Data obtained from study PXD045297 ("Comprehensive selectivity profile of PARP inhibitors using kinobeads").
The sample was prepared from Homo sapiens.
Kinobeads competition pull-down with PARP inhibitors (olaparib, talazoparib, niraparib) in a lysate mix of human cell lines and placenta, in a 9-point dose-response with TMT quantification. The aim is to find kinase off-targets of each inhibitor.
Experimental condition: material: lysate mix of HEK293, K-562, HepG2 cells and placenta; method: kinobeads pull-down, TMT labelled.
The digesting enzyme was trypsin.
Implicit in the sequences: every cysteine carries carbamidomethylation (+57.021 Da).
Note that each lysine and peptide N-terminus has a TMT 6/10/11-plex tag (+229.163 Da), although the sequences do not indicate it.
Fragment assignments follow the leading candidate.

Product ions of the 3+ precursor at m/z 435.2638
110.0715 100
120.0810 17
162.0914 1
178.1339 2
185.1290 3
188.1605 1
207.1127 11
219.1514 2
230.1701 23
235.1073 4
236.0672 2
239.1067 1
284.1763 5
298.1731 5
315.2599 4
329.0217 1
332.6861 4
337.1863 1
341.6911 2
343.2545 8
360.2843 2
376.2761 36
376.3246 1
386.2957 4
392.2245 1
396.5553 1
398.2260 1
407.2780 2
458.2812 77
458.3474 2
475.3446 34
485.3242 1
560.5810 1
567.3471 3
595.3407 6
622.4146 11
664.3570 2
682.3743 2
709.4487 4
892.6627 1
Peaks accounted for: y1 +K at 376.2761, y2 +V at 475.3446, y3 +F at 622.4146, y4 +S at 709.4487, b1 +L at 343.2545, b2 +D at 458.2812, b3 +H at 595.3407, b3++ at 298.1731, b4 +S at 682.3743, b4++ at 341.6911, b4-H2O at 664.3570, b4-H2O++ at 332.6861, a1 at 315.2599, a3 at 567.3471, internal SF-CO at 207.1127, internal SF at 235.1073, imm H at 110.0715, imm F at 120.0810, intact tag at 230.1701
Sequence: LDHSFVK
Est. probability: 0.99
Chemical formula: C55[13C]8H100N12[15N]2O15
Monoisotopic mass: 1302.7702 Da
Precursor error: -0.5 ppm
Cleavages seen: 6 of 6
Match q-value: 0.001
Protein: Mitogen-activated protein kinase kinase kinase 4 (MAP3K4, Q9Y6R4)
Species: Homo sapiens
Precursor neutral mass: 1302.770 Da
Order taken from the database: none